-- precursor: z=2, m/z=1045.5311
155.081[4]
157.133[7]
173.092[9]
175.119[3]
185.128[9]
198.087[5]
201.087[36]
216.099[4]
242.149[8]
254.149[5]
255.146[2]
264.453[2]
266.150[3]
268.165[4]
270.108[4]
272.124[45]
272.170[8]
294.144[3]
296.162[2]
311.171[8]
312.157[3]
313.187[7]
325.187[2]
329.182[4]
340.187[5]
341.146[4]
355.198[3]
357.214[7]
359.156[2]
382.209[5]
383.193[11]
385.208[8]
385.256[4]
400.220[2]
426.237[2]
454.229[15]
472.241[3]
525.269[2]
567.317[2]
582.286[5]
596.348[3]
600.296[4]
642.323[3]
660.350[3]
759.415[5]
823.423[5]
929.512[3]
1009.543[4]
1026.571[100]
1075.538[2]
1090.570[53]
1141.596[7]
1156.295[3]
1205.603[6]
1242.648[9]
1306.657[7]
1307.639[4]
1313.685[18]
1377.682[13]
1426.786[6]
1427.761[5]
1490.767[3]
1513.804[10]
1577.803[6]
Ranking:
* AEALQSIATDPGLYQM[+15.9949]LPR 99%
Modified residues: oxidation on M16; Molecular formula: C91H148N24O30S; Share of listed intensity explained: 82%; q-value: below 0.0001; Protein match: Transcription initiation factor TFIID subunit 6 (TAF6, P49848); Taxon: Homo sapiens
Labelled peaks: 155.081 [internal PG], 157.133 [internal AL-CO], 173.092 [a2], 175.119 [y1], 185.128 [internal AL], 198.087 [internal QS-H2O], 201.087 [b2], 216.099 [internal QS], 242.149 [internal LQ], 255.146 [y2-NH3], 268.165 [internal PGL], 270.108 [internal DPG], 272.124 [b3], 272.170 [y2], 311.171 [internal LQS-H2O], 313.187 [internal ALQ], 329.182 [internal LQS], 357.214 [a4], 383.193 [internal DPGL], 385.208 [b4], 385.256 [y3], 400.220 [internal ALQS], 582.286 [b6-H2O], 596.348 [y5-CH4SO], 600.296 [b6], 660.350 [y5], 759.415 [y6-CH4SO], 1026.571 [y9-CH4SO], 1090.570 [y9], 1141.596 [y10-CH4SO], 1205.603 [y10], 1242.648 [y11-CH4SO], 1306.657 [y11], 1313.685 [y12-CH4SO], 1377.682 [y12], 1490.767 [y13], 1513.804 [y14-CH4SO], 1577.803 [y14]

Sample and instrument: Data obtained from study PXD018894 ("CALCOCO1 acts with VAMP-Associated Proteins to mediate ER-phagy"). Sample source (organism): Homo sapiens. The protease here was trypsin. The instrument in this experiment was Q Exactive; ions were fragmented by HCD.